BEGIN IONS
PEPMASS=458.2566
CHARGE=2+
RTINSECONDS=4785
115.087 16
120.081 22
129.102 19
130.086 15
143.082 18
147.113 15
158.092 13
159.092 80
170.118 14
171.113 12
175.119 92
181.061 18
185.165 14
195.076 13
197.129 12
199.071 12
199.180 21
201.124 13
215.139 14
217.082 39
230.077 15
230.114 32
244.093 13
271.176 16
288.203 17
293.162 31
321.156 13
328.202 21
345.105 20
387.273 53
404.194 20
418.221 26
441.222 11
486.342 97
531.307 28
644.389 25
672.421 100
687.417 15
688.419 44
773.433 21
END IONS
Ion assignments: 115.087 -> a2; 143.082 -> b2; 158.092 -> y1-NH3; 159.092 -> immonium W; 175.119 -> y1; 418.221 -> y3; 531.307 -> y4; 644.389 -> y5; 773.433 -> y6
Shortlist:
1. AAELLGWR (near certain, 99%)
Chemical formula: C42H66N12O11
Theoretical neutral mass: 914.4974 Da
Backbone bonds with an ion: 5 of 7
Stretches of unproven order: G6-W7

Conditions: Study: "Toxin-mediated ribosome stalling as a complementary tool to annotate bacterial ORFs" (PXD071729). Source organism: Mycobacterium tuberculosis H37Rv. Digestion protease: trypsin. Note that the instrument was Orbitrap Eclipse.